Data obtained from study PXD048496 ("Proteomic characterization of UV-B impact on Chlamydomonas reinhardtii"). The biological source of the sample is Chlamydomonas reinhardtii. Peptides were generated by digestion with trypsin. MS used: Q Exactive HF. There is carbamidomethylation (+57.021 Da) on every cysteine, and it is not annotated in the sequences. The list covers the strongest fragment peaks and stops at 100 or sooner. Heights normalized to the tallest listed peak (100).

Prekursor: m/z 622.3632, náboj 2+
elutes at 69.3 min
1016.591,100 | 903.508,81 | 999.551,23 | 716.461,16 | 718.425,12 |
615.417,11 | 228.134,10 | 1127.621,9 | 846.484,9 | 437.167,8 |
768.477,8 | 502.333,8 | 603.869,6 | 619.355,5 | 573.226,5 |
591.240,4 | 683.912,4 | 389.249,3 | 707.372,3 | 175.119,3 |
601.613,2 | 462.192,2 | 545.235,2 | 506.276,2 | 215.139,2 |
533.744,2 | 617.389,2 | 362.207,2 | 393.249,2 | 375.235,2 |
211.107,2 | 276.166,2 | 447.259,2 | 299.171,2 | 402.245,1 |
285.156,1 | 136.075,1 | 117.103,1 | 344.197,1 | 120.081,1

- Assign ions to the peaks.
  175.119 [y1 +R]; 375.235 [y3 +SI]; 506.276 [y4 +M]; 619.355 [y5 +L]; 718.425 [y6 +V]; 846.484 [y7 +Q]; 903.508 [y8 +G]; 1016.591 [y9 +I]; 228.134 [b2 +VQ]; 1127.621 [y10-NH3]; 211.107 [b2-NH3]; 285.156 [int. GQV]; 299.171 [int. QIG]

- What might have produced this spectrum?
  VQIGQVLMSIR
Certainty: 99%
Not ruled out: none in contention

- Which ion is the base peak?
  m/z 1016.591 is due to y9, that is, the last 9 residues (IGQVLMSIR), charge 1+.

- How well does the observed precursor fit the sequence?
  The calculated m/z comes out at 622.3632, for an error of 0.0 ppm.